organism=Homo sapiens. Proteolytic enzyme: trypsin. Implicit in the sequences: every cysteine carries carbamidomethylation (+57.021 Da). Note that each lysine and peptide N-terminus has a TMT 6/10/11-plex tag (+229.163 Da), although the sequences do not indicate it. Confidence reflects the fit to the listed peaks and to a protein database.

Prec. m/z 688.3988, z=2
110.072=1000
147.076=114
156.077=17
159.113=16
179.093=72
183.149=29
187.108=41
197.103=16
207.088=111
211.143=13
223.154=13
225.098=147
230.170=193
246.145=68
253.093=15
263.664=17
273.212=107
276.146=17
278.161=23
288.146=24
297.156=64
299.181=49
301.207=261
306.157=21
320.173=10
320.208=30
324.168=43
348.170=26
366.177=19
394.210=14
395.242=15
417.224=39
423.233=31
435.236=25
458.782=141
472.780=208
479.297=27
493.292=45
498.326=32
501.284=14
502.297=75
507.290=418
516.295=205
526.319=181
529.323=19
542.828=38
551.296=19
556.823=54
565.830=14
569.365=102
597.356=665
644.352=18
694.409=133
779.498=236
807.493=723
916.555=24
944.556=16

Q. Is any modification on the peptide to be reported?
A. None.

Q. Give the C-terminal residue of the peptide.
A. Glutamine, symbol Q.

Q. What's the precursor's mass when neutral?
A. 1374.783 Da, obtained as 2 × (m/z − 1.00728).

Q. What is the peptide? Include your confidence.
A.
#1 APQAPLHSVVQ [secure, 99%]

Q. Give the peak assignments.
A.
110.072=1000 H immonium
147.076=114 y(1)
156.077=17 ?
159.113=16 int SV-CO
179.093=72 ?
183.149=29 int PL-CO
187.108=41 int SV
197.103=16 int HS-CO
207.088=111 int HS-H2O
211.143=13 int PL
223.154=13 ?
225.098=147 int HS
230.170=193 whole tag
246.145=68 y(2)
253.093=15 ?
263.664=17 ?
273.212=107 a(1)
276.146=17 ?
278.161=23 ?
288.146=24 ?
297.156=64 int PQA
299.181=49 ?
301.207=261 b(1)
306.157=21 int HSV-H2O
320.173=10 ?
320.208=30 ?
324.168=43 int HSV
348.170=26 ?
366.177=19 ?
394.210=14 int PQAP
395.242=15 ?
417.224=39 ?
423.233=31 int HSVV
435.236=25 int PLHS
458.782=141 ?
472.780=208 b(7)^2+
479.297=27 ?
493.292=45 ?
498.326=32 a(3)
501.284=14 ?
502.297=75 ?
507.290=418 b(8)-H2O^2+
516.295=205 b(8)^2+
526.319=181 b(3)
529.323=19 ?
542.828=38 ?
551.296=19 y(5)-H2O
556.823=54 b(9)-H2O^2+
565.830=14 b(9)^2+
569.365=102 a(4)
597.356=665 b(4)
644.352=18 int PQAPLH
694.409=133 b(5)
779.498=236 a(6)
807.493=723 b(6)
916.555=24 a(7)
944.556=16 b(7)

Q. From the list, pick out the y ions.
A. y1 and y2.

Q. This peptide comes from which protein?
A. Ribosomal protein S6 kinase alpha-1 (RPS6KA1, Q15418), residues 395 to 405.

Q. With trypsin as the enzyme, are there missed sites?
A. No site was missed.